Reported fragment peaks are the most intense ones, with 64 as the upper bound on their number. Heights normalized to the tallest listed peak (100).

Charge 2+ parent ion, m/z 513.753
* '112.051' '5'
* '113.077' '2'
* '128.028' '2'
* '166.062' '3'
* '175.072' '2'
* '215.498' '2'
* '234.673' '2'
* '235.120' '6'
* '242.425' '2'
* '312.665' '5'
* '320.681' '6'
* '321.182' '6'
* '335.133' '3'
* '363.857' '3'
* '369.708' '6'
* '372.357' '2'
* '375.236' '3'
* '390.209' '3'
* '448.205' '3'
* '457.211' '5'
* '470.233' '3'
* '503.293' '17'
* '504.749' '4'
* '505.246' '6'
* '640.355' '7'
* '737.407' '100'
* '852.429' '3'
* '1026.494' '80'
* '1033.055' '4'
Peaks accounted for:
| m/z | ion |
|---|---|
| 175.072 | b2 |
| 235.120 | int. PH |
| 320.681 | y5(2+) |
| 375.236 | y3 |
| 448.205 | b8(2+) |
| 470.233 | y8(2+) |
| 503.293 | y4 |
| 504.749 | parent-H2O(2+) |
| 640.355 | y5 |
| 737.407 | y6 |
| 852.429 | y7 |
| 1026.494 | parent |
Likeliest peptide: SSDPHQSRL (confidence 99%)
Intensity explained: 80% | Backbone bonds with an ion: 7 of 8 | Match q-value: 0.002 | Organism: Homo sapiens | Order taken from the database: S7-R8

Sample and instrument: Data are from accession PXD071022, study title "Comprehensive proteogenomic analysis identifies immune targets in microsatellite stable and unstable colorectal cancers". The sample is from Homo sapiens. Conditions of this sample: material: primary tumor tissue (colon); clinical group: colorectal adenocarcinoma; extract: HLA class I peptides (W6/32 immunoprecipitation). There was no protease digestion in this experiment. The instrument was Orbitrap Ascend.